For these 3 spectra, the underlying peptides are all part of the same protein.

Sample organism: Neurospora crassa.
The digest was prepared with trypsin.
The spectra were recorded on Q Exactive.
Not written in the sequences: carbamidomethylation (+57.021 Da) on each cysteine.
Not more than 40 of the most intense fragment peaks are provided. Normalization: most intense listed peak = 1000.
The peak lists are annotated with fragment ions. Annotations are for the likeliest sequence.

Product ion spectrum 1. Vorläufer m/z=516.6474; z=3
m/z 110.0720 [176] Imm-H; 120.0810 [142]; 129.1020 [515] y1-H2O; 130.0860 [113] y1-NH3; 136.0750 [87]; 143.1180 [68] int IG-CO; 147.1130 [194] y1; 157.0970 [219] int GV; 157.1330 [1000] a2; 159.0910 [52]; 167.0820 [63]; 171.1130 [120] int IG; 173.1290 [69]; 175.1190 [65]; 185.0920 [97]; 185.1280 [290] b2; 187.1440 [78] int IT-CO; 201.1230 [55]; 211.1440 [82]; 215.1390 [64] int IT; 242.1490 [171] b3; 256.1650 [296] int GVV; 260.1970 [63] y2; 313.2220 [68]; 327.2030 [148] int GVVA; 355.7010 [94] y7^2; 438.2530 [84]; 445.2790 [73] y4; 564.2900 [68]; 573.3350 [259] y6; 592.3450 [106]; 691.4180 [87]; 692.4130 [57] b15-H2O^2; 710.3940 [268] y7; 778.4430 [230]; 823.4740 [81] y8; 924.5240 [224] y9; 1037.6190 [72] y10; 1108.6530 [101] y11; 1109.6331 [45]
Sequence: AIGVVAITLHGAQGLK
Posterior probability: 99%

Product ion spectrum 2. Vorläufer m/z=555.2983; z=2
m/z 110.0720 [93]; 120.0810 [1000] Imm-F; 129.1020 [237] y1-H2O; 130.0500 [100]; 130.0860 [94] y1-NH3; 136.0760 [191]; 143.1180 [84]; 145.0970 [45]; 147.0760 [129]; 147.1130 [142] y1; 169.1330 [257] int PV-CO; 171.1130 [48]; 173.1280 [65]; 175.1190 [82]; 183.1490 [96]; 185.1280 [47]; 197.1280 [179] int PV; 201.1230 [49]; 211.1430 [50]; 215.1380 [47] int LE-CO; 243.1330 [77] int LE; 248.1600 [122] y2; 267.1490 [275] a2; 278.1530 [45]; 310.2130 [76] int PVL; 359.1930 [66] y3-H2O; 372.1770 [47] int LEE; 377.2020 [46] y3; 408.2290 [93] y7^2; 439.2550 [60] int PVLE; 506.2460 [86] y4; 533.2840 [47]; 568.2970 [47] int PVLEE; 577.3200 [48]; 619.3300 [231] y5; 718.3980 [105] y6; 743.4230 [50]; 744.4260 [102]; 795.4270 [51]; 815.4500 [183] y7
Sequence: FFPVLEETK
Posterior probability: 99%

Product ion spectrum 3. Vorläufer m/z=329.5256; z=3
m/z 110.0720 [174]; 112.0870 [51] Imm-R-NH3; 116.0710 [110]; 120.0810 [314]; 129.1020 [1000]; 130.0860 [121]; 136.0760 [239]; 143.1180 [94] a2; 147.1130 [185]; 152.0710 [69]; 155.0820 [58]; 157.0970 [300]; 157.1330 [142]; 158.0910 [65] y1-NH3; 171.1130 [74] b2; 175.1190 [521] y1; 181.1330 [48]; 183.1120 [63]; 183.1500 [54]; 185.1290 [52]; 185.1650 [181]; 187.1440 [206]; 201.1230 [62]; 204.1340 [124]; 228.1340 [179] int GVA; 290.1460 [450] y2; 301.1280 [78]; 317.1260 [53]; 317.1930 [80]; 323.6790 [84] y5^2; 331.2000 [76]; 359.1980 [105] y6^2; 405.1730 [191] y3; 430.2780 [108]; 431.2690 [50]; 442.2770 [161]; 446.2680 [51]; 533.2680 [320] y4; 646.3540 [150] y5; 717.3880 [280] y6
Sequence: LGVALKDDR
Posterior probability: 99%

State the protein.
Transmembrane protein (NCU03263, Q7SEG5).

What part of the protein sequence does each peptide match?
AIGVVAITLHGAQGLK (447-462), FFPVLEETK (569-577), LGVALKDDR (658-666).

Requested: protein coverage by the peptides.
2%, that is 34 of 1493 residues.